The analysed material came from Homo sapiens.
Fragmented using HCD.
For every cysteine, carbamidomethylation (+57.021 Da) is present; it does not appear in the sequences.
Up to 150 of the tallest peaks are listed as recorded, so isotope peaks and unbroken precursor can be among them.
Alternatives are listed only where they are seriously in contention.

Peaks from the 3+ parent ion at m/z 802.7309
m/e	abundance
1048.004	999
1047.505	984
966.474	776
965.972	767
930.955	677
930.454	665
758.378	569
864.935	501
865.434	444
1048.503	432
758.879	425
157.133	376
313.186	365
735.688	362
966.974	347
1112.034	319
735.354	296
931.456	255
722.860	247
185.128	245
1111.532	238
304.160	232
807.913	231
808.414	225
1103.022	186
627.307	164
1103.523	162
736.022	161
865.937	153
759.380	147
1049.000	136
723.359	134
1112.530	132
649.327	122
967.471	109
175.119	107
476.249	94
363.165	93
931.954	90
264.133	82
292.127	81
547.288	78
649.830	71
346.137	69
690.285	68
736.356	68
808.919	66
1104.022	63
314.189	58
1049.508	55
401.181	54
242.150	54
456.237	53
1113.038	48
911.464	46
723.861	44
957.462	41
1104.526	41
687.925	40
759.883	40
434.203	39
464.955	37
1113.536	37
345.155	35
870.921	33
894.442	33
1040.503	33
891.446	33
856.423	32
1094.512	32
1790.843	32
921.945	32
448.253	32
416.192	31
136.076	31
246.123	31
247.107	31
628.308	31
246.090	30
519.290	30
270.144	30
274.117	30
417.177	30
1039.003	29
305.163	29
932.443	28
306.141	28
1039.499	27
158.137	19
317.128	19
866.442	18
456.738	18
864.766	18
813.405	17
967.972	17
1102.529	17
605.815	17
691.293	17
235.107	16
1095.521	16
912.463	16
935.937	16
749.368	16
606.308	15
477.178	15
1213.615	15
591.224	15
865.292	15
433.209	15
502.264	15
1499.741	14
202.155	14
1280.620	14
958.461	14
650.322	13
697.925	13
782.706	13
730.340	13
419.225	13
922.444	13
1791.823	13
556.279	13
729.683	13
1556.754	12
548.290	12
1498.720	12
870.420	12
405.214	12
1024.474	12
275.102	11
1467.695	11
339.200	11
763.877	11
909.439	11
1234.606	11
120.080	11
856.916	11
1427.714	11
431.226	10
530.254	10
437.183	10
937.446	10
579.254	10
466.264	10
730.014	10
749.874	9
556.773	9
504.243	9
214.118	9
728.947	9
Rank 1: AIQYAMNVAFSVAEGARPPEER, 99%
Modifications: none
Elemental formula: C105H164N30O33S
Mass error: -3.7 ppm
Bond coverage: 17 of 21
Organism: Homo sapiens
Observed mass: 2405.171 Da
Matched peaks:
| m/z | ion |
|---|---|
| 120.080 | imm. F |
| 136.076 | imm. Y |
| 157.133 | a2 |
| 158.137 | a2 M+1 |
| 175.119 | y1 |
| 185.128 | b2 |
| 214.118 | int. NV |
| 235.107 | int. YA |
| 242.150 | int. IQ |
| 246.090 | int. MN |
| 264.133 | int. QY-CO |
| 292.127 | int. QY |
| 304.160 | y2 |
| 305.163 | y2 M+1 |
| 306.141 | int. AFS |
| 313.186 | b3 |
| 314.189 | b3 M+1 |
| 317.128 | int. AMN |
| 345.155 | int. MNV |
| 363.165 | int. QYA |
| 405.214 | int. IQY |
| 416.192 | int. AMNV |
| 448.253 | a4 |
| 456.237 | y8^2 |
| 456.738 | y8^2 M+1 |
| 476.249 | b4 |
| 519.290 | a5 |
| 530.254 | y4 |
| 547.288 | b5 |
| 548.290 | b5 M+1 |
| 556.279 | y10^2 |
| 605.815 | y11^2 |
| 627.307 | y5 |
| 628.308 | y5 M+1 |
| 649.327 | y12^2 |
| 649.830 | y12^2 M+1 |
| 722.860 | y13^2 |
| 723.359 | y13^2 M+1 |
| 723.861 | y13^2 M+2 |
| 749.368 | y14-H2O^2 |
| 749.874 | y14-H2O^2 M+1 |
| 758.378 | y14^2 |
| 758.879 | y14^2 M+1 |
| 759.380 | y14^2 M+2 |
| 759.883 | y14^2 M+3 |
| 807.913 | y15^2 |
| 808.414 | y15^2 M+1 |
| 808.919 | y15^2 M+2 |
| 856.423 | y16-NH3^2 |
| 864.935 | y16^2 |
| 865.434 | y16^2 M+1 |
| 865.937 | y16^2 M+2 |
| 866.442 | y16^2 M+3 |
| 894.442 | y8-NH3 |
| 911.464 | y8 |
| 912.463 | y8 M+1 |
| 921.945 | y17-NH3^2 |
| 922.444 | y17-NH3^2 M+1 |
| 930.454 | y17^2 |
| 930.955 | y17^2 M+1 |
| 931.456 | y17^2 M+2 |
| 931.954 | y17^2 M+3 |
| 957.462 | y18-NH3^2 |
| 965.972 | y18^2 |
| 966.474 | y18^2 M+1 |
| 966.974 | y18^2 M+2 |
| 967.471 | y18^2 M+3 |
| 1040.503 | y9 |
| 1047.505 | y19^2 |
| 1048.004 | y19^2 M+1 |
| 1048.503 | y19^2 M+2 |
| 1049.000 | y19^2 M+3 |
| 1094.512 | y10-NH3 |
| 1095.521 | y10-NH3 M+1 |
| 1102.529 | y20-H2O^2 |
| 1103.022 | y20-NH3^2 |
| 1103.523 | y20-NH3^2 M+1 |
| 1104.022 | y20-NH3^2 M+2 |
| 1104.526 | y20-NH3^2 M+3 |
| 1280.620 | y12-NH3 |
| 1498.720 | y14-NH3 |